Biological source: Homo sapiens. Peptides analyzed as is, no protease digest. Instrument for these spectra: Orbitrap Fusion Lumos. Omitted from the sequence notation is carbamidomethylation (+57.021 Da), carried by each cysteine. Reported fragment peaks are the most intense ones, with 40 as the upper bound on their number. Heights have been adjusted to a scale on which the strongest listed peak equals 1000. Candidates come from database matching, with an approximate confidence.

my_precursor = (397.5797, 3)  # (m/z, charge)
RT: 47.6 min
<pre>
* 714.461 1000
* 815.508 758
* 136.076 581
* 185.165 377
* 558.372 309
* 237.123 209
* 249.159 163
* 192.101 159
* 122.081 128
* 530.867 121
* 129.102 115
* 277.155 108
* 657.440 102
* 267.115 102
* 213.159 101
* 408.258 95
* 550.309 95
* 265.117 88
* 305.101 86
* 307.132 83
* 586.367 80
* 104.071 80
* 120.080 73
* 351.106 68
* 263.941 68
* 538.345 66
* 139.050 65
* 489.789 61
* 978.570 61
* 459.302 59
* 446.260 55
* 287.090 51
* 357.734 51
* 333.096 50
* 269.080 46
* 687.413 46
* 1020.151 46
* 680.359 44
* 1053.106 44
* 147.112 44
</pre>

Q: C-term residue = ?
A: Lysine (K)

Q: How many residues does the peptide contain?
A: Residues: 11.

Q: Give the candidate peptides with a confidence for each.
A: VLYTGVVRVGK
Posterior probability: 0.99

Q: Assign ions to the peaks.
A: y1 = 147.112 | y4 = 459.302 | y5 = 558.372 | y6 = 657.440 | y7 = 714.461 | y7^2+ = 357.734 | y8 = 815.508 | y8^2+ = 408.258 | y9 = 978.570 | y9^2+ = 489.789 | b2 = 213.159 | y1-H2O = 129.102 | a2 = 185.165 | int. YT-CO = 237.123 | int. LY-CO = 249.159 | int. YT = 265.117 | int. LY = 277.155 | Imm-Y = 136.076

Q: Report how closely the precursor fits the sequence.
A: Theory gives m/z 397.5800; the error is then -0.9 ppm.

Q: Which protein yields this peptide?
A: Anaphase-promoting complex subunit 1 (ANAPC1, Q9H1A4), residues 498 to 508.

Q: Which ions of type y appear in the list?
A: y1, y4, y5, y6, y7, y8 and y9.

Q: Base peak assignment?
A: It is y7 at m/z 714.461: the last 7 residues (GVVRVGK), charge 1+.